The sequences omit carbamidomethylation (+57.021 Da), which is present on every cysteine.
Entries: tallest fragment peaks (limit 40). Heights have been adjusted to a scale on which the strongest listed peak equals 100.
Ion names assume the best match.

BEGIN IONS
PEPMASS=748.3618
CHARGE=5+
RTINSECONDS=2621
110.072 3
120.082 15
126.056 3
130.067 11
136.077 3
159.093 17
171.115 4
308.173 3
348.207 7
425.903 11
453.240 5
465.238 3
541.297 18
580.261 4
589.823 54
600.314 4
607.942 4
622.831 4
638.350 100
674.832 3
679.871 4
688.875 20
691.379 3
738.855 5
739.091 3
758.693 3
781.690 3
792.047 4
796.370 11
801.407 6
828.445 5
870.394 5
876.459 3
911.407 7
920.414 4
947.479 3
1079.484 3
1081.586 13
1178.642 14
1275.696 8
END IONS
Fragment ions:
691.379 → y6
828.445 → y7 +H
1081.586 → y10 +PGV
541.297 → y10++
1178.642 → y11 +P
589.823 → y11++
1275.696 → y12 +P
638.350 → y12++
425.903 → y12+++
688.875 → y13++ +T
792.047 → y21+++
308.173 → b3 +HGI
870.394 → b15++
679.871 → y13-H2O++
1079.484 → b19-H2O++
171.115 → internal-GI
110.072 → H immonium
120.082 → F immonium
159.093 → W immonium
What it could be:
  HGIPNNQKDTVCEDMTFSTWTPPPGVHSQTLSR - 0.90
Modifications: only the fixed ones
Theoretical neutral mass: 3736.7362 Da
Mass error: +9.7 ppm
Explained intensity: 75%
Observed mass: 3736.773 Da
Stretches of unproven order: H1-I3, P4-C12, E13-M15, T16-W20, P24-V26, S28-R33

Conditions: The sample originates from Homo sapiens. The protease used was trypsin. Fragmentation | HCD.